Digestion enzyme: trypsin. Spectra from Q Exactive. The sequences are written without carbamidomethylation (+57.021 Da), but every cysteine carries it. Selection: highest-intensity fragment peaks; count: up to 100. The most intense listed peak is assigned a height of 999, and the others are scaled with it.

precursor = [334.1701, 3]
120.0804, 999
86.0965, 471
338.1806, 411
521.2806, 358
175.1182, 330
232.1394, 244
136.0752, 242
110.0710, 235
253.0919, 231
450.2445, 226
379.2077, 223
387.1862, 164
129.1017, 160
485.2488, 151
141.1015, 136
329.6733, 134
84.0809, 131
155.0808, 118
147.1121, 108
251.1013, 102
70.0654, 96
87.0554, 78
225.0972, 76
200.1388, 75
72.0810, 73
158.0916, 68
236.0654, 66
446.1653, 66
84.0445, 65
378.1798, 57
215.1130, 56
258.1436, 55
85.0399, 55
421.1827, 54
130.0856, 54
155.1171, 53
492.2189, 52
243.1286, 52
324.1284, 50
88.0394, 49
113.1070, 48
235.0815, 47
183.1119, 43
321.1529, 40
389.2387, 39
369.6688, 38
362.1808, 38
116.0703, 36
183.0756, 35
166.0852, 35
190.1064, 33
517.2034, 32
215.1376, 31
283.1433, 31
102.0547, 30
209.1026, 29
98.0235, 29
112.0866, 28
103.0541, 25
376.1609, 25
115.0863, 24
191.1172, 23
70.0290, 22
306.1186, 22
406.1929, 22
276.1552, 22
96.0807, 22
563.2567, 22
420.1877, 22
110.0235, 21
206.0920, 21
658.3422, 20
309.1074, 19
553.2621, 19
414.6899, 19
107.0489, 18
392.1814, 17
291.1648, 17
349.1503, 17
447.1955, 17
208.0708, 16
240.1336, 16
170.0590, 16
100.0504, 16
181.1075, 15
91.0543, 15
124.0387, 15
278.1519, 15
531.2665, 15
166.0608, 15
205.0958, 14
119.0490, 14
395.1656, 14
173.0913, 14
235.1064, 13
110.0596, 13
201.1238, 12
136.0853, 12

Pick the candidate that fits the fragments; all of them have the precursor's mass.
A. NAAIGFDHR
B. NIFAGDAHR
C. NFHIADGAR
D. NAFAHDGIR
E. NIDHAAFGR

The answer is E. Matches (b and y ions) = 1 for A, 2 for B, 2 for C, 1 for D and 9 for E.

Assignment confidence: firm, 99%
Peak assignments: 175.12 (y1), 232.14 (y2), 379.21 (y3), 190.11 (y3++), 450.24 (y4), 521.28 (y5), 658.34 (y6), 329.67 (y6++), 387.19 (y7++), 158.09 (y1-NH3), 215.11 (y2-NH3), 362.18 (y3-NH3), 378.18 (y7-H2O++), 87.06 (a1), 200.14 (a2), 181.11 (int. HA-CO), 205.10 (int. FG), 209.10 (int. HA), 225.10 (int. DH-CO), 253.09 (int. DH), 324.13 (int. DHA), 395.17 (int. DHAA), 86.10 (imm L/I), 88.04 (imm D), 110.07 (imm H), 112.09 (imm R-NH3), 120.08 (imm F)